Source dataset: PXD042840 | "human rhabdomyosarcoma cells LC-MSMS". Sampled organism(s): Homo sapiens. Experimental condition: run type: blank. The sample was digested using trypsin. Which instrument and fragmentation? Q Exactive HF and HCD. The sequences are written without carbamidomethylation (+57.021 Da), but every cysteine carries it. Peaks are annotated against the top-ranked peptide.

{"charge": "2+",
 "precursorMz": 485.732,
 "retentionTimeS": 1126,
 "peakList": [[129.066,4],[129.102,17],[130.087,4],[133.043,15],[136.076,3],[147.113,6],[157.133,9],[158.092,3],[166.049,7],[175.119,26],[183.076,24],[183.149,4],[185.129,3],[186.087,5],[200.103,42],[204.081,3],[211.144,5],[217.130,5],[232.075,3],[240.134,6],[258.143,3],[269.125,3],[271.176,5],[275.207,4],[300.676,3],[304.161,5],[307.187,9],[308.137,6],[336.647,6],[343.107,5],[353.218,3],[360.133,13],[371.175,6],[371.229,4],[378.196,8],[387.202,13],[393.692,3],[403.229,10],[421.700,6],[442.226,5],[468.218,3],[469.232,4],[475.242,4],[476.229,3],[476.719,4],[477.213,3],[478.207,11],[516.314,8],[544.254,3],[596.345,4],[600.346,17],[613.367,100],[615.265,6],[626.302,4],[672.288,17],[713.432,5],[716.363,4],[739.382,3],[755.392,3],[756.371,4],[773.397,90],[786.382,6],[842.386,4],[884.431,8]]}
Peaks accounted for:
175.119  y1
478.207  y4
615.265  y5
308.137  y5++
672.288  y6
336.647  y6++
842.386  y8
421.700  y8++
129.066  b2
186.087  b3
475.242  b6-H2O
158.092  a3
476.719  parent-H2O++
477.213  parent-NH3++
ID: GAGLGHGMDR (99%)
Mods: none | Theoretical neutral mass: 969.4450 Da | Bond coverage: 6 of 9 | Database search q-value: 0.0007 | From protein: Heterogeneous nuclear ribonucleoprotein M (HNRNPM, P52272) | Residues: 420-429 | Taxon: Homo sapiens